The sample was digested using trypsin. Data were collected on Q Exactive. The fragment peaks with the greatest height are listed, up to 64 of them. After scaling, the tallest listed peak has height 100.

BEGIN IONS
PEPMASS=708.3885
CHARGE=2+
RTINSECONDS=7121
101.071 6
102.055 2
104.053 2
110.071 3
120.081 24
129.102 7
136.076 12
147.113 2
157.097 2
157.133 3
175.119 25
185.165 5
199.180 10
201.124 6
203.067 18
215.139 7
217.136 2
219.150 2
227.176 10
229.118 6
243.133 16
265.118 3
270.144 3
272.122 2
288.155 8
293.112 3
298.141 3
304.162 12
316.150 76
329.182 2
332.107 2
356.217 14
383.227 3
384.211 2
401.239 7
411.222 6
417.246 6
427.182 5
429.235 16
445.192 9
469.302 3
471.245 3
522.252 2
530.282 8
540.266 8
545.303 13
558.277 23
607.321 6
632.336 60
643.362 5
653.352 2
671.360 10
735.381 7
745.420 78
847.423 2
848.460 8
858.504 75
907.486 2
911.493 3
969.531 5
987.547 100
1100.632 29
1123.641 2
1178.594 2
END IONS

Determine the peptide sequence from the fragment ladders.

With a charge of 2+, the precursor at m/z 708.3885 amounts to 1414.762 Da as a neutral molecule.

y series, C-terminal residue first, counted from water plus a proton (19.018):
y1 175.119: +156.101 = R
y2 304.162: +129.043 = E
y3 417.246: +113.084 = L/I
y4 545.303: +128.057 = Q
y5 632.336: +87.033 = S
y6 745.420: +113.084 = L/I
y7 858.504: +113.084 = L/I
y8 987.547: +129.043 = E
y9 1100.632: +113.085 = L/I
From the last y ion to the intact peptide (MH+): 315.14 = maybe E + W; order not shown

Starting from a proton (1.007), the b series reads from the N-terminus:
b2 203.067: +202.060 = maybe A + M, or D + S; order not shown
b3 316.150: +113.083 = L/I
b4 429.235: +113.085 = L/I
b5 558.277: +129.042 = E
b6 671.360: +113.083 = L/I

Sequence with mass gaps: [gap 202.060]LLELLSQLER. Leu and Ile weigh the same, so both are written L.

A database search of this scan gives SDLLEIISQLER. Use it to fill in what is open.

The gap of 202.060 is SD, calculated 202.059.
Calculated mass 1414.767 Da; observed 1414.762 Da.

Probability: 0.99
What each peak is:
- immonium Q, 101.071
- immonium E, 102.055
- y1, 175.119
- internal-LL-CO, 199.180
- internal-IS, 201.124
- b2, 203.067
- internal-LE-CO, 215.139
- internal-LL, 227.176
- internal-DL, 229.118
- internal-LE, 243.133
- a3, 288.155
- b3-H2O, 298.141
- y2, 304.162
- b3, 316.150
- internal-ISQ, 329.182
- internal-LLE, 356.217
- a4, 401.239
- b4-H2O, 411.222
- y3, 417.246
- b4, 429.235
- internal-LLEI, 469.302
- internal-DLLE, 471.245
- a5, 530.282
- b5-H2O, 540.266
- y4, 545.303
- b5, 558.277
- y5, 632.336
- a6, 643.362
- b6-H2O, 653.352
- b6, 671.360
- y6, 745.420
- y7, 858.504
- y8-H2O, 969.531
- y8, 987.547
- y9, 1100.632